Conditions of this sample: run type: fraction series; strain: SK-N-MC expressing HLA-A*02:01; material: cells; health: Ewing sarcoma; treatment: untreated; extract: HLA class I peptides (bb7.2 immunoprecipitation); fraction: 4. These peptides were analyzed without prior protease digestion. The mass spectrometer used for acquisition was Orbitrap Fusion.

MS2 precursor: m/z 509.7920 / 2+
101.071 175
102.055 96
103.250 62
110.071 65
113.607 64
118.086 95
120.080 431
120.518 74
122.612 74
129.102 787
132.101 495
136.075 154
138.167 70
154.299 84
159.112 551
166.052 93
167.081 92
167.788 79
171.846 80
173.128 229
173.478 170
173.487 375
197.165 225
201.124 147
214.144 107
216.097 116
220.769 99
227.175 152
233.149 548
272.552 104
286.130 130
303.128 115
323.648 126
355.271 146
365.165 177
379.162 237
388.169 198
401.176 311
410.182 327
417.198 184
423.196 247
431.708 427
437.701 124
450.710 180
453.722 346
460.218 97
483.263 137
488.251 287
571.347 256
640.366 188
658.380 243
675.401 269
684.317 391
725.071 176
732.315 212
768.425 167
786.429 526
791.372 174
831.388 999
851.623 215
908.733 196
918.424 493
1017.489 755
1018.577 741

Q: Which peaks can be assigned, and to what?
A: 132.101 [y1 +L], 233.149 [y2 +T], 355.271 [b3 +KIL], 571.347 [b5 +ES], 658.380 [b6 +S], 786.429 [b7 +Q], 640.366 [b6-18], 768.425 [b7-18], 1018.577 [parent], 101.071 [immonium Q], 102.055 [immonium E]

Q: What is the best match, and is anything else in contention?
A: KILESSQTL (0.99)

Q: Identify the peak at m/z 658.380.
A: That peak, m/z 658.380, is b6: the first 6 residues (KILESS), charge 1+.

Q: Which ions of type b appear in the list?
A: b3, b5, b6 and b7.

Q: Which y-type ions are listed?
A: y1 and y2.